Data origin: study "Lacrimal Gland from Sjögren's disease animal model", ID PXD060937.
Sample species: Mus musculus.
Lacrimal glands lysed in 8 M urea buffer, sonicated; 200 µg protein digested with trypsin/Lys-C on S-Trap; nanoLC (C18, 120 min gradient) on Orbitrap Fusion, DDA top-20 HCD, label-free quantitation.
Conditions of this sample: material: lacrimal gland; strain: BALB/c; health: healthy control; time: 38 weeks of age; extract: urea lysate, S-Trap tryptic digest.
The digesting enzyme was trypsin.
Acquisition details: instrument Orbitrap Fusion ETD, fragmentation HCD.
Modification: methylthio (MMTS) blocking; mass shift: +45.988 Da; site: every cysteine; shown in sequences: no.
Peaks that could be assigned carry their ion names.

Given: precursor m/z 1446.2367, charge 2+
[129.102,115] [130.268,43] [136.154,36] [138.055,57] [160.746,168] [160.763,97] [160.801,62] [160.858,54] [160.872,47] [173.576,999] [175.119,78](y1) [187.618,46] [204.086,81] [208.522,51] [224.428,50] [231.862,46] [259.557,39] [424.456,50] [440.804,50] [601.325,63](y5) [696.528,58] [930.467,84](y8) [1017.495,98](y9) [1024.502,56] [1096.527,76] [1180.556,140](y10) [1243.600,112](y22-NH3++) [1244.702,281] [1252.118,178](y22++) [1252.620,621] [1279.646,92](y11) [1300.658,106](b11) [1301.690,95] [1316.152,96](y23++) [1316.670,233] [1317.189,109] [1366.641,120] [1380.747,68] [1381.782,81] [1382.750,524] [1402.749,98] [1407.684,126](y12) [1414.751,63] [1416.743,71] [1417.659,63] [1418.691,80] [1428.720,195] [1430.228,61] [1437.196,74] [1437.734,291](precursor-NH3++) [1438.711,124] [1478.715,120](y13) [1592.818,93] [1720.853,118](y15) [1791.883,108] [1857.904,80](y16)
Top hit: FIKPLSNAYHELAQVYSTNNPSELR
Probability correct: 0.99
Formula: C130H199N35O40
Monoisotopic mass: 2890.4614 Da
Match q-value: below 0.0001
Order not shown by the fragments: F1-I2, P4-Y9, T18-N20, P21-L24